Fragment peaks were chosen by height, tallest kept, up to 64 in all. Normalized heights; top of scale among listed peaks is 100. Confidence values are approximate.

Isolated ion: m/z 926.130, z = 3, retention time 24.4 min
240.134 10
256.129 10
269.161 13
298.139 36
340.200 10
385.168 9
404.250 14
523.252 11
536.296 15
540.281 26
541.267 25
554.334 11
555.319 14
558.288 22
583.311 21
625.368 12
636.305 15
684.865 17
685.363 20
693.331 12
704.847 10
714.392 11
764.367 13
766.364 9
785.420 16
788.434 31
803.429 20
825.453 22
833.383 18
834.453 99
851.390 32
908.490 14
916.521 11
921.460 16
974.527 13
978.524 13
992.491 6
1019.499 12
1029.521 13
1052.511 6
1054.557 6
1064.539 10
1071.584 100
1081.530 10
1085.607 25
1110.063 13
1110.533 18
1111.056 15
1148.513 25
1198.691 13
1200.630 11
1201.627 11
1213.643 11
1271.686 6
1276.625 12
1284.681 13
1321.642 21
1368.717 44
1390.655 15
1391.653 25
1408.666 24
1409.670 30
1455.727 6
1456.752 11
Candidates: {"QKATEPPPSQEGASPAEPSVYATLAIH": 0.99}
Mods: none
Molecular formula: C122H190N32O42
Intensity explained: 51%
Bonds covered: 12 of 26
Protein match: Leukocyte immunoglobulin-like receptor subfamily B member 4 (LILRB4, Q8NHJ6)
Species: Homo sapiens
Residues whose order the peaks leave open: Q1-E5, P6-Q10, E11-A13, P15-A16, S19-V20, T23-L24, I26-H27
Peak assignments:
240.134 10 b2-NH3
256.129 10 int(ASP)
269.161 13 y2
298.139 36 int(PAE)
340.200 10 y3
385.168 9 ?
404.250 14 ?
523.252 11 ?
536.296 15 y10^2+
540.281 26 b5-H2O
541.267 25 b5-NH3
554.334 11 y5
555.319 14 ?
558.288 22 b5
583.311 21 ?
625.368 12 y6
636.305 15 int(PPPSQE)
684.865 17 y13^2+
685.363 20 y13^2+ isotope
693.331 12 ?
704.847 10 b14^2+
714.392 11 ?
764.367 13 ?
766.364 9 ?
785.420 16 ?
788.434 31 y7
803.429 20 ?
825.453 22 ?
833.383 18 ?
834.453 99 ?
851.390 32 ?
908.490 14 ?
916.521 11 ?
921.460 16 ?
974.527 13 y9
978.524 13 ?
992.491 6 ?
1019.499 12 ?
1029.521 13 ?
1052.511 6 y21-H2O^2+
1054.557 6 ?
1064.539 10 b10
1071.584 100 y10
1081.530 10 ?
1085.607 25 ?
1110.063 13 y22^2+
1110.533 18 ?
1111.056 15 ?
1148.513 25 ?
1198.691 13 ?
1200.630 11 y11
1201.627 11 y11 isotope
1213.643 11 ?
1271.686 6 ?
1276.625 12 ?
1284.681 13 ?
1321.642 21 b13
1368.717 44 y13
1390.655 15 b14-H2O
1391.653 25 b14-NH3
1408.666 24 b14
1409.670 30 b14 isotope
1455.727 6 ?
1456.752 11 ?

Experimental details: The sample comes from Homo sapiens. Extracellular vesicles isolated from macrophage culture supernatants, digested and analysed by LC-MS/MS on a Q Exactive. Fragmentation type: HCD.